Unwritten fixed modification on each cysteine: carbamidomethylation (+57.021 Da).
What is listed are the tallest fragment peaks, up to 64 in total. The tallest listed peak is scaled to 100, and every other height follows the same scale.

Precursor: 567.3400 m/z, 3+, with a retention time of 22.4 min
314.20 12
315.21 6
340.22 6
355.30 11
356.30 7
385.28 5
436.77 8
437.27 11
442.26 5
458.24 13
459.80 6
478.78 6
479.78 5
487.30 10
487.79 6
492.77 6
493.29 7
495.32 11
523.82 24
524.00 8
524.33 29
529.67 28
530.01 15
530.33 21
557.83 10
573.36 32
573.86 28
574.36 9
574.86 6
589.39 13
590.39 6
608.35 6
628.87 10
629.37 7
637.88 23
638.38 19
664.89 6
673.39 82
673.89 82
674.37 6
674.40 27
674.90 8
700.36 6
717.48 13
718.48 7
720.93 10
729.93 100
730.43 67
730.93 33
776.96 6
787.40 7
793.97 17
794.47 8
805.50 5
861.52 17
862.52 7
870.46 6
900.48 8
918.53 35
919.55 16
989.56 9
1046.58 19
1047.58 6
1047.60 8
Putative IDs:
1. LKIAEVGAGGSKSRLTL (prob. 99%)
Chemical formula: C74H134N22O23 | Calculated monoisotopic mass: 1698.9992 Da | Intensity explained: 47% | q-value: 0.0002 | Source protein: Transcriptional regulator protein Pur-beta (PURB, Q96QR8) | Protein positions: 59-75 | Observed mass: 1698.998 Da | Residues the ladder does not order: G10-S11, S13-L17
Assignments:
355.30 → b3
459.80 → y9^2
495.32 → y10^2
523.82 → y11^2 or b16^3
529.67 → y16^3
573.36 → y12^2
589.39 → y5
590.39 → y5 13C
628.87 → y13-H2O^2
637.88 → y13^2
673.39 → y14^2
717.48 → y6
718.48 → y6 13C
720.93 → y15-H2O^2
729.93 → y15^2
793.97 → y16^2
861.52 → y8
862.52 → y8 13C
918.53 → y9
919.55 → y9 13C
989.56 → y10
1046.58 → y11
1047.58 → y11 13C

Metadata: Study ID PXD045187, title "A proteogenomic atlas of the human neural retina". The sample comes from Homo sapiens. Proteogenomic atlas of the healthy human neural retina, combining long-read RNA sequencing, whole-genome sequencing and shotgun proteomics to find novel transcript and protein isoforms. Neural retina from three donors without visual impairment was digested with several proteases to maximise coverage and searched against a custom database of predicted novel open reading frames. Sample conditions: material: neural retina; clinical group: healthy (no visual impairment). Enzyme used for proteolysis: chymotrypsin. For these measurements the instrument was timsTOF Pro 2. The fragment scans are low resolution (about ±0.5 m/z).